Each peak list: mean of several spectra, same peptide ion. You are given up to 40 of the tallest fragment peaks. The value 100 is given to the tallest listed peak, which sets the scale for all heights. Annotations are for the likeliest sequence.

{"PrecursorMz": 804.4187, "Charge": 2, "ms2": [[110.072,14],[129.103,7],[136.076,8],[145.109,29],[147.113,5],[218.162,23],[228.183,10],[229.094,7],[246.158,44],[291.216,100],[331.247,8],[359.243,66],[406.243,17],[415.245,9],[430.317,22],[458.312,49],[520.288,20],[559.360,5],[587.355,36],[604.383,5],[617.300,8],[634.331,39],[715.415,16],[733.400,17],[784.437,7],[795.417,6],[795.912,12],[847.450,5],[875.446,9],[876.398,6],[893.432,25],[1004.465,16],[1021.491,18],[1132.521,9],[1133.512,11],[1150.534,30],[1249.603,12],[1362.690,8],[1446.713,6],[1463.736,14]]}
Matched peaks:
y1 +K[iTRAQ4plex]: 291.216
y2 +D: 406.243
y3 +N: 520.288
y4 +N: 634.331
y5 +V: 733.400
y6 +C[Carbamidomethyl]: 893.432
y7 +Q: 1021.491
y8 +E: 1150.534
y9 +V: 1249.603
y10 +L: 1362.690
b1 +[iTRAQ4plex]-T: 246.158
b2 +L: 359.243
b3 +V: 458.312
b4 +E: 587.355
b5 +Q: 715.415
b6 +C[Carbamidomethyl]: 875.446
y4-NH3: 617.300
y6-NH3: 876.398
y7-NH3: 1004.465
y8-H2O: 1132.521
y8-NH3: 1133.512
a1: 218.162
a2: 331.247
a3: 430.317
a4: 559.360
a6: 847.450
precursor-H2O^2: 795.417
precursor-NH3^2: 795.912
internal NN: 229.094
intact tag: 145.109
Suggested sequence: [iTRAQ4plex]-TLVEQC[Carbamidomethyl]VNNDK[iTRAQ4plex] 0.99
Formula: C61[13C]6H114N18[15N]2O23S; Explained intensity: 89%; Source protein: 14-3-3 protein I (14-3-3I, C0H4V6); Species: Plasmodium falciparum

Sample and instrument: Origin (species): Plasmodium falciparum. Frag. method: HCD.